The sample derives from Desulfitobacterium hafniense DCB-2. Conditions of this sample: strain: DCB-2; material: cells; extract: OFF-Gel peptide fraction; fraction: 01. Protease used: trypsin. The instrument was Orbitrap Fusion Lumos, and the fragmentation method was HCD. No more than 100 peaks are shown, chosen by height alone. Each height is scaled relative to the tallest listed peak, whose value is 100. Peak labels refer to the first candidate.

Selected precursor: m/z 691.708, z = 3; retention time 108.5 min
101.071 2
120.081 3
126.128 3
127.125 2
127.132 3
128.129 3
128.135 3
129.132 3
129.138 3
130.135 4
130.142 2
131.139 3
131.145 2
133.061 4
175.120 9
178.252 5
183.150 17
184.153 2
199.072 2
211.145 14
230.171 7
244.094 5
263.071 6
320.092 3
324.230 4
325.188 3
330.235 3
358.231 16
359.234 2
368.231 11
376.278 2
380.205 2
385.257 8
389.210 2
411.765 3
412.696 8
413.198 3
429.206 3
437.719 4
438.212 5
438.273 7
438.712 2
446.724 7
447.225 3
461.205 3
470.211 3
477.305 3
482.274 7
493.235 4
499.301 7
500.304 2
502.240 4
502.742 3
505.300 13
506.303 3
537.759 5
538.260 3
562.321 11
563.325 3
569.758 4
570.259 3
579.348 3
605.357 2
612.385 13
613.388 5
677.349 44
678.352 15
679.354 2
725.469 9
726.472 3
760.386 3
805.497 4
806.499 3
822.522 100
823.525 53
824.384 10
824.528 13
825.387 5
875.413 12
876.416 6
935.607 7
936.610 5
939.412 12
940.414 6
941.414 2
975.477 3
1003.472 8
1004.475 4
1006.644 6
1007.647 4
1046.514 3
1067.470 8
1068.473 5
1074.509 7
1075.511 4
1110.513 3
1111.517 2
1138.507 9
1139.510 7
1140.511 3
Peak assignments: 101.071 = immonium Q | 120.081 = immonium F | 126.128 = tag reporter | 127.125 = tag reporter | 127.132 = tag reporter | 128.129 = tag reporter | 128.135 = tag reporter | 129.132 = tag reporter | 129.138 = tag reporter | 130.135 = tag reporter | 130.142 = tag reporter | 131.139 = tag reporter | 131.145 = tag reporter | 175.120 = y1 | 183.150 = internal IP-CO | 184.153 = internal IP-CO 13C | 211.145 = internal IP | 230.171 = cleaved tag | 244.094 = internal DQ | 263.071 = internal DM(ox) | 320.092 = internal GDM(ox) | 324.230 = internal IPL | 325.188 = internal LNP | 330.235 = a1 | 358.231 = b1 | 359.234 = b1 13C | 368.231 = y3-NH3 | 385.257 = y3 | 411.765 = y7 2+ | 438.273 = internal PLLN | 477.305 = a2 | 482.274 = y4-NH3 | 499.301 = y4 | 500.304 = y4 13C | 505.300 = b2 | 506.303 = b2 13C | 562.321 = b3 | 563.325 = b3 13C | 612.385 = y5 | 613.388 = y5 13C | 677.349 = b4 | 678.352 = b4 13C | 679.354 = b4 13C2 | 725.469 = y6 | 726.472 = y6 13C | 760.386 = b5-CH4SO | 805.497 = y7-NH3 | 806.499 = y7-NH3 13C | 822.522 = y7 | 823.525 = y7 13C | 824.384 = b5 | 824.528 = y7 13C2 | 825.387 = b5 13C | 875.413 = b6-CH4SO | 876.416 = b6-CH4SO 13C | 935.607 = y8 | 936.610 = y8 13C | 939.412 = b6 | 940.414 = b6 13C | 941.414 = b6 13C2 | 1003.472 = b7-CH4SO | 1004.475 = b7-CH4SO 13C | 1006.644 = y9 | 1007.647 = y9 13C | 1067.470 = b7 | 1068.473 = b7 13C | 1074.509 = b8-CH4SO | 1075.511 = b8-CH4SO 13C | 1110.513 = a8 | 1111.517 = a8 13C | 1138.507 = b8 | 1139.510 = b8 13C | 1140.511 = b8 13C2
Best candidate: (tmt)-QFGDM(ox)DQAIPLLNPLR
Certainty: 99%
Molecular formula: C89[13C]4H150N23[15N]O27S | Calculated monoisotopic mass: 2072.0928 Da | Matched intensity: 86% | Bonds covered: 14 of 15 | Protein: Phenylalanine--tRNA ligase beta subunit (pheT, B8G0L9) | Observed mass: 2072.102 Da